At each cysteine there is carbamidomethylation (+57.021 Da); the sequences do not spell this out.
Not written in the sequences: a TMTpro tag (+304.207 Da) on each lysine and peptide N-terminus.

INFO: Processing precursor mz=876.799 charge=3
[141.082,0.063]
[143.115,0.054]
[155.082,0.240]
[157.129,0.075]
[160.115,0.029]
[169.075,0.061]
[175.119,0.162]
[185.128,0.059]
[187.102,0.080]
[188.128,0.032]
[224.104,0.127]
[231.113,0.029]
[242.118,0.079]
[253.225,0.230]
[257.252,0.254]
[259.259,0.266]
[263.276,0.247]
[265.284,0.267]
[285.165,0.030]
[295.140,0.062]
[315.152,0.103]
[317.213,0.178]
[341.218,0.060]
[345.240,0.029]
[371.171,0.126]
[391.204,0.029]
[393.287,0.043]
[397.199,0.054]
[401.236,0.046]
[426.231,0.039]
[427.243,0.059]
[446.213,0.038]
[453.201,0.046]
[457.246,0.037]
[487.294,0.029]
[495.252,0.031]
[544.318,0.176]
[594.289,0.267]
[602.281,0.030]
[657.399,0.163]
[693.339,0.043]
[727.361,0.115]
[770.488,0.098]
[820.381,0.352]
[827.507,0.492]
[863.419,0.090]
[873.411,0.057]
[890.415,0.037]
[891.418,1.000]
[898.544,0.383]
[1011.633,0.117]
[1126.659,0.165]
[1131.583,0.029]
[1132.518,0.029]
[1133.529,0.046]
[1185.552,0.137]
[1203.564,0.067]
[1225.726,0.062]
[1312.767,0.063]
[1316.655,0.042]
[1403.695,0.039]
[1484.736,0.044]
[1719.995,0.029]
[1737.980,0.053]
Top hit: CEPEAPGSALSVDLAGLLGQLAR
Probability: 99%
Elemental formula: C107[13C]7H191N29[15N]2O37S
Calculated monoisotopic mass: 2627.3913 Da
Backbone bonds with an ion: 16 of 22
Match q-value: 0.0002
Protein: Extended synaptotagmin-2 (Esyt2, A0A9J7G002)
Position in protein: 22-44
Observed mass: 2627.375 Da
Order not shown by the fragments: C1-E2, P3-E4, P6-S8, Q20-A22
Matched peaks: b5 891.418, y8 827.507, y9 898.544, b4 820.381, b2 594.289, internal PG 155.082, y5 544.318, y11 1126.659, y6 657.399, y1 175.119, b9-H2O 1185.552, y10 1011.633, y7 770.488, a5 863.419, b9 1203.564, y13 1312.767, y12 1225.726, internal GLLG 341.218, internal AL 185.128, b5-H2O 873.411, y18 1737.980, b12-H2O 1484.736, b10 1316.655, b11 1403.695, internal PGSAL 426.231, y18-H2O 1719.995, y4 487.294, b8 1132.518

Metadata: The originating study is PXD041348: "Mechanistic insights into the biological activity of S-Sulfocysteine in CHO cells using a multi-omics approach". The sample comes from Cricetulus griseus. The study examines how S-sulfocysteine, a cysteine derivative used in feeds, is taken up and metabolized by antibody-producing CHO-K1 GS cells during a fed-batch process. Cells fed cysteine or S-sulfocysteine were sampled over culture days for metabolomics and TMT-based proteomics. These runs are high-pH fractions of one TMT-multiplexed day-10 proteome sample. Recorded for this sample: run type: fraction series; strain: CHO-K1 GS; material: cells; extract: tryptic peptides, high pH reversed-phase fraction; fraction: fraction 3. The proteins had been digested by trypsin. Spectra from timsTOF Pro.